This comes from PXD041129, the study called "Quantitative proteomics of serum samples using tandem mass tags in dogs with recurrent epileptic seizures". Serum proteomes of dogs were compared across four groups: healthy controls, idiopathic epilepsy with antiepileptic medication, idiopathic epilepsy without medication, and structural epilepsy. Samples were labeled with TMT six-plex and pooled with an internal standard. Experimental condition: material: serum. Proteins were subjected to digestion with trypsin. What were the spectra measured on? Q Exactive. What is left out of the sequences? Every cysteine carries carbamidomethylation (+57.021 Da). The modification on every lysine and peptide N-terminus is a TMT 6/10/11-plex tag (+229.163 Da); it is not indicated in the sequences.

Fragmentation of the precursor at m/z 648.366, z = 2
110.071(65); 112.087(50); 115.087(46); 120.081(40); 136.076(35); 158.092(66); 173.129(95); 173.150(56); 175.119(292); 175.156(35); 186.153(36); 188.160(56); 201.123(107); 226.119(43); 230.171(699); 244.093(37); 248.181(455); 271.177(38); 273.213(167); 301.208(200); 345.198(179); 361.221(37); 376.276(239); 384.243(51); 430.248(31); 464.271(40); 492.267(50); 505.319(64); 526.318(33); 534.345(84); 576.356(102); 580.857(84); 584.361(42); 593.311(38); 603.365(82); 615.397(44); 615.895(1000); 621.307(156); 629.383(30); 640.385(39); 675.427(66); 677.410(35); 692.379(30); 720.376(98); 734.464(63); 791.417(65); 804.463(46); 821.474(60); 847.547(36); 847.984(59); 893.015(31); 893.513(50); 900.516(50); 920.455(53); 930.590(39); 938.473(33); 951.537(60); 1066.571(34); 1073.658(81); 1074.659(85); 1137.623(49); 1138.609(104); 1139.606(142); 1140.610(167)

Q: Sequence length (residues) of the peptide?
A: Residues: 7.

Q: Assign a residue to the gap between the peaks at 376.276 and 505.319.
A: The step is 129.043; glutamate (E) has residue mass 129.043 and matches it.

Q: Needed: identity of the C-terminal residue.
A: Lysine, written K.

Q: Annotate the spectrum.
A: 376.276 y1+ +K; 505.319 y2+ +E; 576.356 y3+ +A; 675.427 y4+ +V; 804.463 y5+ +E; 951.537 y6+ +F; 345.198 b1+ +D; 492.267 b2+ +F; 621.307 b3+ +E; 720.376 b4+ +V; 791.417 b5+ +A; 920.455 b6+ +E; 464.271 a2+; 593.311 a3+; 692.379 a4+; 120.081 immonium F; 230.171 tag ion

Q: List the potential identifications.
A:
1) DFEVAEK	almost certain

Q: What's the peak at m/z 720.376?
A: The ion at m/z 720.376 is b4+, corresponding to the first 4 residues (DFEV), charge 1+.

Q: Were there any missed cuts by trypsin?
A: Zero missed sites.

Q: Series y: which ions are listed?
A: y1, y2, y3, y4, y5 and y6.